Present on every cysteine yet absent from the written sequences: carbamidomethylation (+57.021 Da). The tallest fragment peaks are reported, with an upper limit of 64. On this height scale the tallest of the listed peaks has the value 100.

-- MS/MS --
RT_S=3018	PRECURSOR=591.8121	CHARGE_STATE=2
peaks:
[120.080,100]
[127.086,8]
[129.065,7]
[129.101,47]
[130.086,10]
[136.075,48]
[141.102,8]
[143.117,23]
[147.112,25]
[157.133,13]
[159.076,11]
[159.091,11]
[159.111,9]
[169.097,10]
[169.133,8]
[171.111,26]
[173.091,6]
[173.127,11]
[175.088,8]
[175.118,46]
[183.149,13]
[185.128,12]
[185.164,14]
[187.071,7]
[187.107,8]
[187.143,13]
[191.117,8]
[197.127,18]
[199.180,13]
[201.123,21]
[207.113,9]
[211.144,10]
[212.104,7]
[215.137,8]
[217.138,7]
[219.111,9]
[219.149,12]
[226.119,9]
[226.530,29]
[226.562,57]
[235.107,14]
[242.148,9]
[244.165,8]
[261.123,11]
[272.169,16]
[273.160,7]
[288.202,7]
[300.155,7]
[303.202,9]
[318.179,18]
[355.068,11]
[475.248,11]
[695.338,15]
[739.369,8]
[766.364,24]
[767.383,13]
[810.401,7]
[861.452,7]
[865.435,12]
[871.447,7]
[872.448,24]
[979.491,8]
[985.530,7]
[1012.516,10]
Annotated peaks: 147.112 y1, 303.202 y3, 475.248 y5, 695.338 y7, 766.364 y8, 865.435 y9, 1012.516 y10, 171.111 b2, 318.179 b3, 979.491 b10, 129.101 y1-H2O, 130.086 y1-NH3, 187.107 y2-NH3, 143.117 a2, 120.080 imm F, 136.075 imm Y
Peptide call: VAFVAGYGDVGK
Reliability: near certain, 99%
Mods: none; Formula: C55H83N13O16; Error: +1.3 ppm; Explained intensity: 40%; Observed mass: 1181.610 Da; Order not shown by the fragments: V1-A2, G6-Y7, G8-D9

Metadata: Recorded for this sample: material: tomb wall material. Digested with trypsin. Instrument: Orbitrap Exploris 480, HCD.